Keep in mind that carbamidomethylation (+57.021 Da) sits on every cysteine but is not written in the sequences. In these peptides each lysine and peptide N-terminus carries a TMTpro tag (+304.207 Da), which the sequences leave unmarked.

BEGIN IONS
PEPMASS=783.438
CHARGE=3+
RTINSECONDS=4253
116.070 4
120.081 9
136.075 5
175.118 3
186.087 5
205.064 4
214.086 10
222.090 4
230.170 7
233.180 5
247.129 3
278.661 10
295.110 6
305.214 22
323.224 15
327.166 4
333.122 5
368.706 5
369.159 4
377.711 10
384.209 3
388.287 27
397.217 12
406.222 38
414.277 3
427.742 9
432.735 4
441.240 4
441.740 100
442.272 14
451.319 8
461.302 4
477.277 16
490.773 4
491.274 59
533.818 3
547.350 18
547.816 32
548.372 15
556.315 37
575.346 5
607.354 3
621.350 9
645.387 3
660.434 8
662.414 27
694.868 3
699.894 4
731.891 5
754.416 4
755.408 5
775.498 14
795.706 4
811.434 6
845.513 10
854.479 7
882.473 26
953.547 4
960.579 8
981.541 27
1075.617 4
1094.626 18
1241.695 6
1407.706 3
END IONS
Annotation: y1 (116.07); F immonium (120.08); int(GQ) (186.09); int(M[Oxidation]G) (205.06); b2++ (278.66); int(FM[Oxidation]) (295.11); tag ion (305.21); int(PTGA) (327.17); int(M[Oxidation]GQ) (333.12); b4-H2O++ (368.71); b4++ (377.71); b5-H2O++ (397.22); b5++ (406.22); a1 (414.28); b6-H2O++ (432.74); b6++ (441.74); b1 (442.27); b7++ (491.27); int(NK) (547.35); b8++ (547.82); y2 (548.37); b2 (556.32); b9++ (621.35); y3-NH3 (645.39); int(INK) (660.43); y3 (662.41); b10++ (694.87); b4 (754.42); y4 (775.50); b5 (811.43); a6 (854.48); b6 (882.47); a7 (953.55); y6 (960.58); b7 (981.54); b8 (1094.63); b9 (1241.70)
Top candidate: HNPTGAVLFM[Oxidation]GQINKP
ID confidence: confident
Mods: oxidation on M10; Chemical formula: C93[13C]14H172N24[15N]4O28S; Calculated mass: 2347.2968 Da; Matched intensity: 77%; Precursor neutral mass: 2347.292 Da; Order not shown by the fragments: P3-T4, G11-Q12

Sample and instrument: The sample was obtained from Homo sapiens. Peptides were generated by digestion with trypsin. Fragmentation: HCD; instrument: Orbitrap Exploris 480.